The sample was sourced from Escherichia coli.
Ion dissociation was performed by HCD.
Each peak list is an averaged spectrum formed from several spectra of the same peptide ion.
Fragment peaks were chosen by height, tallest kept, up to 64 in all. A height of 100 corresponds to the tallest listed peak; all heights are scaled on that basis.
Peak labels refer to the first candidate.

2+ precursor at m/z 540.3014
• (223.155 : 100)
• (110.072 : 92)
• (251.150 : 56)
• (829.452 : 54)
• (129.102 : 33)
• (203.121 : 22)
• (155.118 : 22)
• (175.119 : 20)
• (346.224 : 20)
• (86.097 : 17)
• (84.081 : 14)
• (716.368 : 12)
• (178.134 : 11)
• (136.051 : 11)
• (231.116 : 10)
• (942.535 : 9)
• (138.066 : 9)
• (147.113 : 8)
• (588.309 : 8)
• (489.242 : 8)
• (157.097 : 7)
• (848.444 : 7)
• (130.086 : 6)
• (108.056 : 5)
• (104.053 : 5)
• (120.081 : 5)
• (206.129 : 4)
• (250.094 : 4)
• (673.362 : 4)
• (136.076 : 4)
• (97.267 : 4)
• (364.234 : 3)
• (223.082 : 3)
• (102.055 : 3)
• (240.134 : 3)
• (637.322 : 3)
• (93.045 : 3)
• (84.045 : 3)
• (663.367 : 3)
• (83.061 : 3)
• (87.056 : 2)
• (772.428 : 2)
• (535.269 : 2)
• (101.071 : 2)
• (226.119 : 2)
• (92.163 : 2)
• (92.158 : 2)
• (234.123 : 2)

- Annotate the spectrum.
  175.119 is y1+ | 489.242 is y4+ | 588.309 is y5+ | 716.368 is y6+ | 829.452 is y7+ | 942.535 is y8+ | 251.150 is b2+ | 364.234 is b3+ | 346.224 is b3-H2O+ | 223.155 is a2+ | 84.045 is immonium Q-NH3 | 86.097 is immonium L/I | 101.071 is immonium Q | 110.072 is immonium H

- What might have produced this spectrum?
  HILQVAQDR, 0.99

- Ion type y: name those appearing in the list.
  y1, y4, y5, y6, y7 and y8.

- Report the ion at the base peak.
  The ion observed at m/z 223.155 is a2+. It represents the first 2 residues (HI), charge 1+, minus CO.

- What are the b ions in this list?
  b2 and b3.

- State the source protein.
  Uncharacterized N-acetyltransferase YedL (yedL, P76319), residues 95 to 103.